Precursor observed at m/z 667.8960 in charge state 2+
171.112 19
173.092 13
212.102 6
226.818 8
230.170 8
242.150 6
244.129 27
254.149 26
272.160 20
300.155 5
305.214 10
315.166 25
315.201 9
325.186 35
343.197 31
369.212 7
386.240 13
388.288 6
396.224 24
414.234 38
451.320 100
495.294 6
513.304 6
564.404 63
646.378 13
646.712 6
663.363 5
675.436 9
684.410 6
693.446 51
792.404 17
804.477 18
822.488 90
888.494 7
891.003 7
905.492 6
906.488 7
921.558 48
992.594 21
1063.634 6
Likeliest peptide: AVTAAVEELK(tmtpro)
Reliability: 99%
Alternative assignments: n/a
Chemical formula: C53[13C]7H104N12[15N]2O19
Calculated monoisotopic mass: 1333.7778 Da
Error: -0.2 ppm
Share of listed intensity explained: 84%
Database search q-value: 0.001
Precursor neutral mass: 1333.777 Da
Stretches of unproven order: A1-V2
Assignments:
171.112 19 b2
173.092 13 internal-TA
212.102 6 n/a
226.818 8 n/a
230.170 8 n/a
242.150 6 internal-AAV
244.129 27 internal-TAA
254.149 26 b3-H2O
272.160 20 b3
300.155 5 internal-AVE
305.214 10 whole tag
315.166 25 n/a
315.201 9 a4
325.186 35 b4-H2O
343.197 31 b4
369.212 7 n/a
386.240 13 a5
388.288 6 n/a
396.224 24 b5-H2O
414.234 38 b5
451.320 100 y1
495.294 6 b6-H2O
513.304 6 b6
564.404 63 y2
646.378 13 n/a
646.712 6 n/a
663.363 5 n/a
675.436 9 y3-H2O
684.410 6 n/a
693.446 51 y3
792.404 17 n/a
804.477 18 y4-H2O
822.488 90 y4
888.494 7 n/a
891.003 7 n/a
905.492 6 n/a
906.488 7 n/a
921.558 48 y5
992.594 21 y6
1063.634 6 y7

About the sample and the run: The protease used was trypsin. Run on Orbitrap Fusion Lumos.